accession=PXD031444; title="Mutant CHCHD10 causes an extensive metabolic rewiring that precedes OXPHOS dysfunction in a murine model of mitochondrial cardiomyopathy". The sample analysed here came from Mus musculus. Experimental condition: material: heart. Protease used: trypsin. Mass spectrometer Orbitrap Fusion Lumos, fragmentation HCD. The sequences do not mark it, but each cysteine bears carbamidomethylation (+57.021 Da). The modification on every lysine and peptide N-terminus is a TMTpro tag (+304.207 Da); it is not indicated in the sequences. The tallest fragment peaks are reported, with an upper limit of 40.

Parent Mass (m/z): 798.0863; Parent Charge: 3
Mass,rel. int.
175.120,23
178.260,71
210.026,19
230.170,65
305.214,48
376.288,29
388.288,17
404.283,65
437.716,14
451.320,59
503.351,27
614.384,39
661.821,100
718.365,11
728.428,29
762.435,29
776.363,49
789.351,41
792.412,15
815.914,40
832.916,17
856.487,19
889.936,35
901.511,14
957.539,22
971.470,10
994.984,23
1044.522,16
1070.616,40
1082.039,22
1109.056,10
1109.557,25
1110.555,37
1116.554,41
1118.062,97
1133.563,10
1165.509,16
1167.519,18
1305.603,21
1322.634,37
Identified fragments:
* 451.32 = y1 +K
* 614.38 = y2 +Y
* 728.43 = y3 +N
* 856.49 = y4 +Q
* 957.54 = y5 +T
* 1070.62 = y6 +I
* 815.91 = y10 2+
* 994.98 = y14 2+
* 404.28 = b1 +V
* 503.35 = b2 +V
* 762.44 = b5 +GSD
* 1322.63 = b9
* 661.82 = b9 2+
* 718.37 = b10 2+ +I
* 832.92 = b12 2+ +TQ
* 889.94 = b13 2+ +N
* 971.47 = b14 2+ +Y
* 901.51 = b6-NH3
* 1305.60 = b9-NH3
* 376.29 = a1
* 792.41 = precursor-NH3 3+
* 305.21 = tag ion
Top candidate: VVGSDRCEDITQNYK
Chance of being right: 99%
Other contenders: nothing close
PTMs: only the fixed ones
Formula: C89[13C]14H168N24[15N]4O34S
Theoretical neutral mass: 2391.2350 Da
Mass error: +0.9 ppm
Bond coverage: 9 of 14
Species: Mus musculus